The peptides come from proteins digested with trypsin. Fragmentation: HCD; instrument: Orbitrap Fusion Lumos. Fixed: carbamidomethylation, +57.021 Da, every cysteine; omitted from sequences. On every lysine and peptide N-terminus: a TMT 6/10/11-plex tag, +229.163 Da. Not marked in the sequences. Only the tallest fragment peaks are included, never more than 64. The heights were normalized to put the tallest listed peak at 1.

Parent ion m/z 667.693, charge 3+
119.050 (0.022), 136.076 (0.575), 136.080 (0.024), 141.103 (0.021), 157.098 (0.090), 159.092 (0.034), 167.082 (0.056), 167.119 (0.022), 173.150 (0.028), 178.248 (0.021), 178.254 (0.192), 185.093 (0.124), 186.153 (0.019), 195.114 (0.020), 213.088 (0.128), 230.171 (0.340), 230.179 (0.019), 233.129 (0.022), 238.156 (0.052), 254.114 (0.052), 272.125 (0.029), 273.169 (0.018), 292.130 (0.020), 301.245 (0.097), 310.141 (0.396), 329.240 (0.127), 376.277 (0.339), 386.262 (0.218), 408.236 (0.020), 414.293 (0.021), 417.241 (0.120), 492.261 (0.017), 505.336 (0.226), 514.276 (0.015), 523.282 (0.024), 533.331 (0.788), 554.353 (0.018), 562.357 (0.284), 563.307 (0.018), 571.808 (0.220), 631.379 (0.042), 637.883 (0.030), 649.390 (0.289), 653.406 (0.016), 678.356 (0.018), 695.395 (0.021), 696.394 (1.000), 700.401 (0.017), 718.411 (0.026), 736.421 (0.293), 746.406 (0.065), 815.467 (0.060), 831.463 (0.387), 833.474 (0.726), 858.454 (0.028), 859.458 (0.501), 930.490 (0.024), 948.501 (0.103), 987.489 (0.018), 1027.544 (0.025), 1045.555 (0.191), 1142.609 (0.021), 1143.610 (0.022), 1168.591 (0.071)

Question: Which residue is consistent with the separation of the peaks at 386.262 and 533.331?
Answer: They sit 147.069 apart, and that matches phenylalanine (F) (residue mass 147.068).

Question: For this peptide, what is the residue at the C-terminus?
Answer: Lysine (K).

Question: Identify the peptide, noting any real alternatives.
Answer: VGFYYPPDPSSWK 99%

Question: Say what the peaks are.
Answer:
  376.277 y1+
  562.357 y2+
  649.390 y3+
  736.421 y4+
  833.474 y5+
  417.241 y5++
  948.501 y6+
  1045.555 y7+
  523.282 y7++
  1142.609 y8+
  571.808 y8++
  329.240 b1+
  386.262 b2+
  533.331 b3+
  696.394 b4+
  859.458 b5+
  1168.591 b8+
  273.169 y2-NH3++
  631.379 y3-H2O+
  718.411 y4-H2O+
  815.467 y5-H2O+
  408.236 y5-H2O++
  930.490 y6-H2O+
  1027.544 y7-H2O+
  514.276 y7-H2O++
  301.245 a1+
  505.336 a3+
  831.463 a5+
  157.098 internal PS-CO
  167.082 internal PS-H2O
  167.119 internal PP-CO
  185.093 internal PS
  195.114 internal PP
  213.088 internal PD
  254.114 internal PSS-H2O
  272.125 internal PSS
  310.141 internal PPD
  136.076 immonium Y
  159.092 immonium W
  230.171 intact tag
  1143.610 y8+ 13C

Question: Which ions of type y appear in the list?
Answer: y1, y2, y3, y4, y5, y6, y7 and y8.